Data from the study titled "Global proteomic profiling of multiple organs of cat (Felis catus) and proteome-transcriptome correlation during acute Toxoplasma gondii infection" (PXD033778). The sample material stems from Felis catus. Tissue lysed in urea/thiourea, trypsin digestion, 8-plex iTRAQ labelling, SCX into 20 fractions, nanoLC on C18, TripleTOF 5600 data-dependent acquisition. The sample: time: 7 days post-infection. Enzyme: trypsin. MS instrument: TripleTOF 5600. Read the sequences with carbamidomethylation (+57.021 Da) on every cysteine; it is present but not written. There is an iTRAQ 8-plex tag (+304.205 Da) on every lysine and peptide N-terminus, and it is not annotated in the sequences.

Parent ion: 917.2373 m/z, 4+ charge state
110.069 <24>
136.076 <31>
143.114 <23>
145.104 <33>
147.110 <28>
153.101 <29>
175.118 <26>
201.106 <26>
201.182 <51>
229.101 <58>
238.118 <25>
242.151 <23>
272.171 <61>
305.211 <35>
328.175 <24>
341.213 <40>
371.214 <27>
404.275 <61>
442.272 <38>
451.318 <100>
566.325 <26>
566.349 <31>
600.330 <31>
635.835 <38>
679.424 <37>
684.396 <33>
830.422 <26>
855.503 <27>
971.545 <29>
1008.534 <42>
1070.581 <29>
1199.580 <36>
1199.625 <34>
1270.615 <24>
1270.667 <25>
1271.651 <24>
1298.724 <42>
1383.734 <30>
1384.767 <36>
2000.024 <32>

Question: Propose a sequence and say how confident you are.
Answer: {"HLEGLSEEAIM[+15.9949]ELNLPTGIPMVYELDK": "90%", "HLEGLSEEAIMELNLPTGIPM[+15.9949]VYELDK": "10%"}
Localization is not certain.

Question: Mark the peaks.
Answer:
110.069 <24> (imm H)
136.076 <31> (imm Y)
143.114 <23> (n/a)
145.104 <33> (n/a)
147.110 <28> (n/a)
153.101 <29> (n/a)
175.118 <26> (n/a)
201.106 <26> (internal PM-28)
201.182 <51> (n/a)
229.101 <58> (internal PM)
238.118 <25> (n/a)
242.151 <23> (n/a)
272.171 <61> (n/a)
305.211 <35> (intact tag)
328.175 <24> (n/a)
341.213 <40> (n/a)
371.214 <27> (b4(2+))
404.275 <61> (n/a)
442.272 <38> (b1)
451.318 <100> (y1)
566.325 <26> (n/a)
566.349 <31> (y2)
600.330 <31> (n/a)
635.835 <38> (b9(2+))
679.424 <37> (y3)
684.396 <33> (b3)
830.422 <26> (b12(2+))
855.503 <27> (n/a)
971.545 <29> (y5)
1008.534 <42> (n/a)
1070.581 <29> (b7)
1199.580 <36> (n/a)
1199.625 <34> (b8)
1270.615 <24> (n/a)
1270.667 <25> (b9)
1271.651 <24> (n/a)
1298.724 <42> (n/a)
1383.734 <30> (b10)
1384.767 <36> (n/a)
2000.024 <32> (b15)

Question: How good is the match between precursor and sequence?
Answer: The mass error is +0.2 ppm, as the calculated m/z is 917.2371.

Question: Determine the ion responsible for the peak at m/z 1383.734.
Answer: m/z 1383.734: b10, the first 10 residues (HLEGLSEEAI), charge 1+.

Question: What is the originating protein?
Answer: Phosphoglycerate mutase (PGAM1, A0ABI7Y6N8), residues 274 to 300.